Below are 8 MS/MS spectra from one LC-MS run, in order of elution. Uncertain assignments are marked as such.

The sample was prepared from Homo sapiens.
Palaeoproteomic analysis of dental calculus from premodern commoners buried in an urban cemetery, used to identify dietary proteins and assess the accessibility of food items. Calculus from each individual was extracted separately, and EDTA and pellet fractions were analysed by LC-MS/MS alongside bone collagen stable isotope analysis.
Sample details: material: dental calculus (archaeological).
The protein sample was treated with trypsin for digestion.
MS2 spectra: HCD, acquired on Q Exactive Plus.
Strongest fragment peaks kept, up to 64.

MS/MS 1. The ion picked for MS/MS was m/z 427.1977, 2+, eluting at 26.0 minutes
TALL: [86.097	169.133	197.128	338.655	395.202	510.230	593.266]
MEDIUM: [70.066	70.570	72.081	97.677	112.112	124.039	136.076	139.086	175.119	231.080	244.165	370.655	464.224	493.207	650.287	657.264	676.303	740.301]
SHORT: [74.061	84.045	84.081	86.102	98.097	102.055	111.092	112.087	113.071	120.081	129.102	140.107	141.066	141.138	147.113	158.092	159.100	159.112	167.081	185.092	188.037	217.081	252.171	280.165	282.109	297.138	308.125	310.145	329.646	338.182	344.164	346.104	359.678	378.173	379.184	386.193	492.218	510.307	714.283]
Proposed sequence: (+26)-LGM(ox)DGYR
Match confidence: 80%
Assigned peaks: 86.097 = imm. L/I | 112.087 = imm. R-NH3 | 112.112 = a1 | 136.076 = imm. Y | 140.107 = b1 | 158.092 = y1-NH3 | 169.133 = a2 | 175.119 = y1 | 197.128 = b2 | 280.165 = b3-CH4SO | 338.182 = y2 | 344.164 = b3 | 378.173 = y3-NH3 | 395.202 = y3 | 492.218 = y4-H2O | 493.207 = y4-NH3 | 510.230 = y4 | 593.266 = y5-CH4SO | 650.287 = y6-CH4SO | 657.264 = y5 | 714.283 = y6

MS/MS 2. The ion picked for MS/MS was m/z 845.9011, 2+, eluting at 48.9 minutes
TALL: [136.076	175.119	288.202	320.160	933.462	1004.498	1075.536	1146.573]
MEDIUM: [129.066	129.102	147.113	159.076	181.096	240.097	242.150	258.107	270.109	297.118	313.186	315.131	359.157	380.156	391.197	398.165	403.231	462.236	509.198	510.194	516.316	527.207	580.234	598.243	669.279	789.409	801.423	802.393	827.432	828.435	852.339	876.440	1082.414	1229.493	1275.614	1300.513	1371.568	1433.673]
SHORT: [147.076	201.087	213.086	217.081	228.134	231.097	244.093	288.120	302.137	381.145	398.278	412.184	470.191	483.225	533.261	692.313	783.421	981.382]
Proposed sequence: EQGTEAAAGSGSEIDIR
Match confidence: 99%
Assigned peaks: 129.066 = int AG | 159.076 = int GT | 175.119 = y1 | 201.087 = int EA | 213.086 = int TE-H2O | 217.081 = int SE | 231.097 = int TE | 240.097 = b2-H2O | 258.107 = b2 | 270.109 = int GTE-H2O | 288.120 = int GTE | 288.202 = y2 | 297.118 = b3-H2O | 302.137 = int TEA | 315.131 = b3 | 359.157 = int GTEA | 398.165 = b4-H2O | 403.231 = y3 | 516.316 = y4 | 527.207 = b5-H2O | 598.243 = b6-H2O | 669.279 = b7-H2O | 789.409 = y7 | 876.440 = y8 | 933.462 = y9 | 1004.498 = y10 | 1075.536 = y11 | 1146.573 = y12 | 1275.614 = y13 | 1433.673 = y15

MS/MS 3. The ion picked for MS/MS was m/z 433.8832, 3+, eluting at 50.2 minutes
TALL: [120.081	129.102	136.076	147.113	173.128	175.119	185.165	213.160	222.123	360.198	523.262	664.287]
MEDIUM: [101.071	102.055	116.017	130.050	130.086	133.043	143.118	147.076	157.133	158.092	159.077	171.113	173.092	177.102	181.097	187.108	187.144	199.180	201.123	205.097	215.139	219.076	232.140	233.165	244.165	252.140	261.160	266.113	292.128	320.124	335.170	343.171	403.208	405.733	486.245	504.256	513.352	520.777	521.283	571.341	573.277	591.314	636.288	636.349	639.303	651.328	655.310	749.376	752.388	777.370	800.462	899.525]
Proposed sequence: (+26)-RYGTC(cam)IYQGR
Match confidence: 85%
Assigned peaks: 101.071 = imm. Q | 133.043 = imm. C(cam) | 136.076 = imm. Y | 158.092 = y1-NH3 | 175.119 = y1 | 232.140 = y2 | 343.171 = y3-NH3 | 360.198 = y3 | 403.208 = b3 | 486.245 = b4-H2O | 504.256 = b4 | 523.262 = y4 | 636.288 = a5 | 636.349 = y5 | 664.287 = b5 | 749.376 = a6 | 777.370 = b6

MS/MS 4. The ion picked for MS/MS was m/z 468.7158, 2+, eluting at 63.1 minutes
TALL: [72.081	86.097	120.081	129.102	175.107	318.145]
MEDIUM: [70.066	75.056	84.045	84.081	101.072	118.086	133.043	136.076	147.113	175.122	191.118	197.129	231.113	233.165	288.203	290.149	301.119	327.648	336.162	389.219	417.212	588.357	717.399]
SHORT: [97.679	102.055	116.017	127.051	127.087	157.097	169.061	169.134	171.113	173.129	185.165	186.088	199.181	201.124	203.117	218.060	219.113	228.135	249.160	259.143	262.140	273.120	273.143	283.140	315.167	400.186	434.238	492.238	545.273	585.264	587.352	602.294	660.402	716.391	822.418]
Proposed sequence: (+26)-QYVQGC(cam)GV
Match confidence: 85%
Assigned peaks: 72.081 = imm. V | 84.045 = imm. Q-NH3 | 101.072 = imm. Q | 118.086 = y1 | 127.087 = a1 | 133.043 = imm. C(cam) | 136.076 = imm. Y | 157.097 = y2-H2O | 175.107 = y2 | 290.149 = a2 | 301.119 = b2-NH3 | 318.145 = b2 | 389.219 = a3 | 400.186 = b3-NH3 | 417.212 = b3 | 545.273 = b4 | 585.264 = b5-NH3 | 602.294 = b5

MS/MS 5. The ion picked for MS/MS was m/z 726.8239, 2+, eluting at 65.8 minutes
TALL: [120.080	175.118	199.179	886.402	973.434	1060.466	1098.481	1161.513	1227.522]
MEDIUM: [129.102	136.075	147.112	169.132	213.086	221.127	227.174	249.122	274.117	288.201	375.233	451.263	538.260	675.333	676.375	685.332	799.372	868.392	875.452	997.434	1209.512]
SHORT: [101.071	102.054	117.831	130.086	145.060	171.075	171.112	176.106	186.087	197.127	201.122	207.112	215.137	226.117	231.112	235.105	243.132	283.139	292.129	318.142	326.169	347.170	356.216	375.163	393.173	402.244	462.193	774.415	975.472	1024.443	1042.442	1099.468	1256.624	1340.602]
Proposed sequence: GSFTSSSNFM(diox)SIR
Match confidence: 90%
Assigned peaks: 120.080 = imm. F | 145.060 = b2 | 175.118 = y1 | 201.122 = int SI | 207.112 = int SF-CO | 221.127 = int FT-CO | 231.112 = int FT-H2O | 235.105 = int SF | 249.122 = int FT | 274.117 = b3-H2O | 288.201 = y2 | 292.129 = b3 | 375.163 = b4-H2O | 375.233 = y3 | 393.173 = b4 | 462.193 = b5-H2O | 538.260 = y4 | 685.332 = y5 | 799.372 = y6 | 868.392 = y7-H2O | 886.402 = y7 | 973.434 = y8 | 1060.466 = y9 | 1161.513 = y10

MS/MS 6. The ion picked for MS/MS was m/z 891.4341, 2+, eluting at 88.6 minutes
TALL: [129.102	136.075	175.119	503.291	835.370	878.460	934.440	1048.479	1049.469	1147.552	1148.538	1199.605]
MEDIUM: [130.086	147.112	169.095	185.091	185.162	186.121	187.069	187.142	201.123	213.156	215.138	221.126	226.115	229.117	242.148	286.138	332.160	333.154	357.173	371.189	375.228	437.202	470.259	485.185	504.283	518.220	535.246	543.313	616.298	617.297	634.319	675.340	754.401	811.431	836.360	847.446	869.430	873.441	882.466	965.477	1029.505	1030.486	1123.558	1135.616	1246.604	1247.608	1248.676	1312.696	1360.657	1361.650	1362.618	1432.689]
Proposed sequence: TTFANVVN(deam)VC(cam)GN(deam)QSIR
Match confidence: 65%
Also possible: TTFANVVN(deam)VC(cam)GNQ(deam)SIR, 15%; TTFANVVNVC(cam)GN(deam)QSIR isolated at M+1, 10%
Assigned peaks (first sequence): 175.119 = y1 | 185.091 = b2-H2O | 332.160 = b3-H2O | 333.154 = int FAN | 375.228 = y3 | 503.291 = y4 | 518.220 = b5-NH3 | 535.246 = b5 | 617.297 = b6-NH3 | 634.319 = b6 | 675.340 = y6 | 835.370 = y7 | 934.440 = y8 | 1049.469 = y9 | 1148.538 = y10 | 1247.608 = y11 | 1361.650 = y12 | 1432.689 = y13

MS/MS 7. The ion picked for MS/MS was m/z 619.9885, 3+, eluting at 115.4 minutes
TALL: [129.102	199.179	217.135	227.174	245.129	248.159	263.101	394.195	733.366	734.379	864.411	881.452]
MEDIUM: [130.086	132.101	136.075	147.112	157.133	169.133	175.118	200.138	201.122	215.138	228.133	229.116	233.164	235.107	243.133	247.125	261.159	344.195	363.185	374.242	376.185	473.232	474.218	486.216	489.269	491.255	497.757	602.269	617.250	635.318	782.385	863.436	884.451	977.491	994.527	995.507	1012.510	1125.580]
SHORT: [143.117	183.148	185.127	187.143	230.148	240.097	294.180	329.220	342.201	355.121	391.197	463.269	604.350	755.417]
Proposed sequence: FN(deam)KPFVFLMIEQN(deam)TK
Match confidence: 95%
Assigned peaks: 129.102 = y1-H2O | 130.086 = y1-NH3 | 147.112 = y1 | 215.138 = int IE-CO | 230.148 = y2-H2O | 233.164 = int FL-CO | 235.107 = a2 | 243.133 = int IE | 245.129 = int PF | 248.159 = y2 | 261.159 = int FL | 263.101 = b2 | 344.195 = int PFV | 363.185 = y3 | 391.197 = b3 | 473.232 = y4-H2O | 474.218 = y4-NH3 | 486.216 = int IEQN(deam) | 602.269 = y5-H2O | 604.350 = int PFVFL | 635.318 = b5 | 733.366 = y6 | 734.379 = b6 | 863.436 = b7-H2O | 864.411 = y7 | 881.452 = b7 | 977.491 = y8 | 994.527 = b8 | 1125.580 = b9

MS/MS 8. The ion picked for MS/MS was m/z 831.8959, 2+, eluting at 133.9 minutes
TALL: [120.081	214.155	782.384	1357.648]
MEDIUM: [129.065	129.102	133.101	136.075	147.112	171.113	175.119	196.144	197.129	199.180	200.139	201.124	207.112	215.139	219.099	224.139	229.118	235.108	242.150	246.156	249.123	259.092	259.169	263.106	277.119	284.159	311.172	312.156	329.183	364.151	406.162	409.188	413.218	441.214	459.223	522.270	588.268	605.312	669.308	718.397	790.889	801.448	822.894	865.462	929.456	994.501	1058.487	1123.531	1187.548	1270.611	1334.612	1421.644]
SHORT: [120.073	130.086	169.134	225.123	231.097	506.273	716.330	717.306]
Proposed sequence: QLSFEEFIM(ox)LM(diox)AR
Match confidence: 90%
Assigned peaks: 120.081 = imm. F | 175.119 = y1 | 201.124 = int LS | 207.112 = int SF-CO | 214.155 = a2 | 224.139 = b2-H2O | 225.123 = b2-NH3 | 231.097 = int EE-CO | 235.108 = int SF | 242.150 = b2 | 246.156 = y2 | 249.123 = int FE-CO | 259.092 = int EE | 277.119 = int FE | 311.172 = b3-H2O | 312.156 = b3-NH3 | 329.183 = b3 | 364.151 = int SFE | 406.162 = int FEE | 409.188 = y3 | 459.223 = b4-NH3 | 522.270 = y4 | 588.268 = b5-NH3 | 669.308 = y5 | 716.330 = b6-H2O | 717.306 = b6-NH3 | 782.384 = y6 | 822.894 = prec-H2O++ | 865.462 = y7-CH4SO | 929.456 = y7 | 994.501 = b8 | 1058.487 = y8 | 1123.531 = b9-H2O | 1187.548 = y9 | 1270.611 = y10-CH4SO | 1334.612 = y10 | 1357.648 = y11-CH4SO | 1421.644 = y11